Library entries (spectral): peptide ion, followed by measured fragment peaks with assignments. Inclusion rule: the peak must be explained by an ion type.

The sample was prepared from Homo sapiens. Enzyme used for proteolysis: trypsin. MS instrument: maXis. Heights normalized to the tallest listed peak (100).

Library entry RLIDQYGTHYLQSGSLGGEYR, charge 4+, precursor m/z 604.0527
338.182 | 12 <y2>
498.304 | 15 <b4>
524.246 | 10 <y4>
533.776 | 8 <b9-H2O++>
581.270 | 100 <y5>
626.361 | 17 <b5>
677.314 | 3 <y6-NH3>
680.856 | 26 <b11++>
694.356 | 4 <y6>
779.891 | 4 <b13-NH3++>
781.387 | 9 <y7>
788.389 | 4 <b13++>
816.912 | 9 <b14++>
851.421 | 7 <b15-H2O++>
925.451 | 3 <y9>
947.512 | 7 <b8>
1084.553 | 35 <b9>
1247.621 | 27 <b10>
1343.687 | 5 <b11-NH3>
1488.750 | 24 <b12>
1702.844 | 9 <b15-NH3>
1719.843 | 8 <b15>
P(correct): 0.99

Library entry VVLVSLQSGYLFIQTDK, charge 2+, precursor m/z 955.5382
312.229 | 26 <b3>
411.296 | 32 <b4>
480.311 | 16 <b5-H2O>
491.249 | 40 <y4>
604.333 | 19 <y5>
733.379 | 13 <y6-H2O>
1027.532 | 19 <y8>
1171.607 | 100 <y10>
1299.649 | 65 <y11>
1412.742 | 83 <y12>
1499.771 | 90 <y13>
P(correct): 0.99